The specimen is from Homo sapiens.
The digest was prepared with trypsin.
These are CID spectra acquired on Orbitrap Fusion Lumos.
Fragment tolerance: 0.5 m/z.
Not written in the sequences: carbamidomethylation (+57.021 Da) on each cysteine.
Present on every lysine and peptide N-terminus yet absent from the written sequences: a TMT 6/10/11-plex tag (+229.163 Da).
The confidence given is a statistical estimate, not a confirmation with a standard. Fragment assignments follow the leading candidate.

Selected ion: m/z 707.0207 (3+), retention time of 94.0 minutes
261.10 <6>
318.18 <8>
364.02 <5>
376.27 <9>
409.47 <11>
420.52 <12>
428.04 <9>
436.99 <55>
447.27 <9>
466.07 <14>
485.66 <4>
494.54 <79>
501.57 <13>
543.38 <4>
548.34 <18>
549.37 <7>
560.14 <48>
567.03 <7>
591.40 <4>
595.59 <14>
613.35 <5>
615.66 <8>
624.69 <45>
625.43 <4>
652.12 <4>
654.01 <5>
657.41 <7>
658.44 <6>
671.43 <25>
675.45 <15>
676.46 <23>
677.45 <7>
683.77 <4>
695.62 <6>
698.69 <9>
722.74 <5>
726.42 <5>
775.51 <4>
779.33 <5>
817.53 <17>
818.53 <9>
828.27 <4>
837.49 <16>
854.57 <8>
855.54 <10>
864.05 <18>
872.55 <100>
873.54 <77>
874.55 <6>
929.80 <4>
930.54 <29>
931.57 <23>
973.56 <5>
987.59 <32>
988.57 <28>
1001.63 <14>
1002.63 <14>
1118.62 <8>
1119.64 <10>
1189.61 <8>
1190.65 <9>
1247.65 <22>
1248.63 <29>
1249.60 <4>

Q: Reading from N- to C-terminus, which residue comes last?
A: R (arginine).

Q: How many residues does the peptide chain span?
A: Number of residues: 17.

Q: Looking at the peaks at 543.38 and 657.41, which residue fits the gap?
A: The separation is 114.03, consistent with asparagine (N) at residue mass 114.04.

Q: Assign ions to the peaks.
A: 872.55 is y(8) or b(14)++ | 494.54 is b(7)++ | 436.99 is y(8)++ | 560.14 is b(8)++ | 624.69 is b(9)++ | 987.59 is b(7) | 930.54 is b(6) | 676.46 is y(6) | 1247.65 is b(9) | 548.34 is y(5) | 817.53 is b(5) | 466.07 is b(6)++ | 595.59 is y(11)++ | 1001.63 is y(9) | 501.57 is y(9)++ | 409.47 is b(5)++ | 855.54 is y(8)-NH3 | 376.27 is y(3) | 818.53 is b(5) M+1 | 447.27 is y(4) | 428.04 is y(8)-H2O++ | 1118.62 is b(8) | 1189.61 is y(11) | 854.57 is y(8)-H2O | 677.45 is y(6) M+1 | 657.41 is b(4) | 549.37 is y(5) M+1 | 567.03 is y(10)++ | 652.12 is y(12)++ | 543.38 is b(3) | 775.51 is y(7)

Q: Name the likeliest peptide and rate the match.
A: AELNCLGMEPVQTANSR
Estimated confidence: 0.99